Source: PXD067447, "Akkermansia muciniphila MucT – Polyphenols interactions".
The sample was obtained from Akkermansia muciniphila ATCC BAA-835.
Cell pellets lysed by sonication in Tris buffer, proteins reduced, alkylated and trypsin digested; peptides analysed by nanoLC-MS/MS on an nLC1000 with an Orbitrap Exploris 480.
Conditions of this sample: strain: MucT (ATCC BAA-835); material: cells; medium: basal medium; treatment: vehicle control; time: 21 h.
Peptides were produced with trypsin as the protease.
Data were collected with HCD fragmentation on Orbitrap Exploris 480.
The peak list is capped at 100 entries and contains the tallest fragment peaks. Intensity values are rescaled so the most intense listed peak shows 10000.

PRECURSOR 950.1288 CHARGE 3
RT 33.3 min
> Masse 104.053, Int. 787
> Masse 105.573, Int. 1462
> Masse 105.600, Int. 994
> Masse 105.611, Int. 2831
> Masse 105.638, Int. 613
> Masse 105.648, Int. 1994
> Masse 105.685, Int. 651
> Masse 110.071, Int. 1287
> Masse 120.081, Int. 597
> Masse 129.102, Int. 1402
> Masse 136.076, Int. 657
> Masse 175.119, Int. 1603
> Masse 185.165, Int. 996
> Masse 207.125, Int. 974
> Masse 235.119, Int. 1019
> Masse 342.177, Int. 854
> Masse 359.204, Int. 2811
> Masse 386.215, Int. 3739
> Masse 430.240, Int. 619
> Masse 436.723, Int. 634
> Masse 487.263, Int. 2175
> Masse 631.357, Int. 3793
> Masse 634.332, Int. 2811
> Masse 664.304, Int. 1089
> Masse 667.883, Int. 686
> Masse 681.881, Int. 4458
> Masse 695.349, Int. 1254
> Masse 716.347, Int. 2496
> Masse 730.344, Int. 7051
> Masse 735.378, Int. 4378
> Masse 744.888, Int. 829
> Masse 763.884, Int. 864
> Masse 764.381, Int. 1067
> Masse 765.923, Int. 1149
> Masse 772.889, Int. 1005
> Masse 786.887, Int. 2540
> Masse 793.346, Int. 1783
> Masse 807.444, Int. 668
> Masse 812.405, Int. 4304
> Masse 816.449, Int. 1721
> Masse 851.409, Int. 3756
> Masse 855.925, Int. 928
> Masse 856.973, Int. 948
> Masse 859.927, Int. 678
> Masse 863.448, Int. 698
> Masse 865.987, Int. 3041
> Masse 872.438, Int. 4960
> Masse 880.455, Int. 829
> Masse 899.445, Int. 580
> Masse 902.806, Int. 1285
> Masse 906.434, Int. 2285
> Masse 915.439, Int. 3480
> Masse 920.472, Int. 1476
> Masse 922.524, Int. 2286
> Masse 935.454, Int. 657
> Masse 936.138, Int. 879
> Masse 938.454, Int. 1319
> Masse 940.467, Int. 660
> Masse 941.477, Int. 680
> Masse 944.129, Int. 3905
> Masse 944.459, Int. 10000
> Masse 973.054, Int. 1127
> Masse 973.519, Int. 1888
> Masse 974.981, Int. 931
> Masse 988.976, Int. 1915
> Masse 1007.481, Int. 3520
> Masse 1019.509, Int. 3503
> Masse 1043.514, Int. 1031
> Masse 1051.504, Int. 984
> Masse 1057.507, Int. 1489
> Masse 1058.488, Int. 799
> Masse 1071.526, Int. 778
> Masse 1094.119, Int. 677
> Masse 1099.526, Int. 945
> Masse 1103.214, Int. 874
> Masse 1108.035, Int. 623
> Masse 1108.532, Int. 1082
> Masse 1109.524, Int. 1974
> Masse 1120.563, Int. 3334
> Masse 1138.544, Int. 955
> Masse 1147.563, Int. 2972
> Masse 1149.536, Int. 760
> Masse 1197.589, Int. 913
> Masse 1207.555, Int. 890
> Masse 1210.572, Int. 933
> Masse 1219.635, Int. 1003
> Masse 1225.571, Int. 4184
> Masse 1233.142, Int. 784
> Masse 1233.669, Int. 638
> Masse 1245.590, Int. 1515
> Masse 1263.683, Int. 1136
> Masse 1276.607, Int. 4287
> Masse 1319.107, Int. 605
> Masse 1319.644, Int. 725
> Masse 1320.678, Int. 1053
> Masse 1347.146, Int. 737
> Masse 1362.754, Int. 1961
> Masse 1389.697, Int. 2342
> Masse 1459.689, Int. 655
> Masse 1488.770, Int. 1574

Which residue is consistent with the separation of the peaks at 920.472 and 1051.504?
The difference is 131.032, which corresponds to methionine (M), residue mass 131.040.

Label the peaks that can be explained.
175.119 -> y1, 359.204 -> y3, 430.240 -> y4, 487.263 -> y5, 634.332 -> y6, 735.378 -> y7, 872.438 -> y8, 436.723 -> y8 2+, 1019.509 -> y9, 1147.563 -> y10, 1276.607 -> y11, 1389.697 -> y12, 695.349 -> y12 2+, 763.884 -> y13 2+, 812.405 -> y14 2+, 855.925 -> y15 2+, 899.445 -> y16 2+, 1109.524 -> y20 2+, 631.357 -> b5, 863.448 -> b7, 920.472 -> b8, 1051.504 -> b9, 1138.544 -> b10, 1225.571 -> b11, 1459.689 -> b13, 730.344 -> b13 2+, 786.887 -> b14 2+, 851.409 -> b15 2+, 915.439 -> b16 2+, 988.976 -> b17 2+, 1057.507 -> b18 2+, 1108.035 -> b19 2+, 1245.590 -> b22 2+, 342.177 -> y3-NH3, 120.081 -> b2-NH3 2+, 1207.555 -> b11-H2O, 906.434 -> b16-H2O 2+, 1099.526 -> b19-NH3 2+, 944.129 -> precursor-H2O 3+, 944.459 -> precursor-NH3 3+, 207.125 -> internal-PH-CO, 235.119 -> internal-PH, 104.053 -> M immonium, 110.071 -> H immonium, 764.381 -> y13 2+ isotope, 1108.532 -> b19 2+ isotope

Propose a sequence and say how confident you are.
RVLFDMTGMSSPHLEQFHTFGAPSR (confident)

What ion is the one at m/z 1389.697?
Ion: y12. m/z: 1389.697. Corresponds to the last 12 residues (LEQFHTFGAPSR), charge 1+.

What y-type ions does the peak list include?
y1, y3, y4, y5, y6, y7, y8, y9, y10, y11, y12, y13, y14, y15, y16 and y20.

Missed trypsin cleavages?
1, located after R1.

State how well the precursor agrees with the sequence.
Taking 950.1268 as the calculated m/z, the error equals +2.1 ppm.